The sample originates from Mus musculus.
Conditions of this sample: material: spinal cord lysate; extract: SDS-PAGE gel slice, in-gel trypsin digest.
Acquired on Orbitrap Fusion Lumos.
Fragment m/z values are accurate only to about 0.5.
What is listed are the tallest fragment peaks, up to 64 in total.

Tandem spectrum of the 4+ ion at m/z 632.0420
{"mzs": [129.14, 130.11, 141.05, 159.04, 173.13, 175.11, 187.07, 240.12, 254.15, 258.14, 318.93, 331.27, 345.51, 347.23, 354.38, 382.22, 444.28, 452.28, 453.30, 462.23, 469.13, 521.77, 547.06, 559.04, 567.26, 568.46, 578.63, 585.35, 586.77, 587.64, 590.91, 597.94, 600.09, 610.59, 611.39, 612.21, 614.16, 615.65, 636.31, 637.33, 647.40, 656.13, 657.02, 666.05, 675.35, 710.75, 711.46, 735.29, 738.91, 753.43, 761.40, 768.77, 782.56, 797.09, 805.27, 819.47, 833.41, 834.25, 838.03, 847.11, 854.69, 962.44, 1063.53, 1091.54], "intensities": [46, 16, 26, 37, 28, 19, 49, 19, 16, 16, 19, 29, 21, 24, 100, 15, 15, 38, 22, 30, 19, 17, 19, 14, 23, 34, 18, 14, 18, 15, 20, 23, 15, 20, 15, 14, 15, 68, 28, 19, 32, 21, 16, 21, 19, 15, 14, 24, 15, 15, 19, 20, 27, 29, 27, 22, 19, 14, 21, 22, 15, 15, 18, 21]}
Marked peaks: 129.14 is a1, 159.04 is imm W, 175.11 is y1, 254.15 is b2, 347.23 is y3, 354.38 is a3, 382.22 is b3, 444.28 is y4-18, 462.23 is y4, 567.26 is b5, 610.59 is y10^2, 636.31 is b6-18, 647.40 is y6, 738.91 is y12^2, 753.43 is b7, 782.56 is b13^2, 833.41 is y7, 838.03 is y14-98^2 or b14-18^2, 847.11 is b14^2, 962.44 is y8, 1091.54 is y9
Likeliest peptide: RPQANSVES[+79.9663]EQKEEWGKDTAR
Conf.: 80%
Could also be: RPQANS[+79.9663]VESEQKEEWGKDTAR (prob. 20%)
The peaks do not settle the modification site.
Taxon: Mus musculus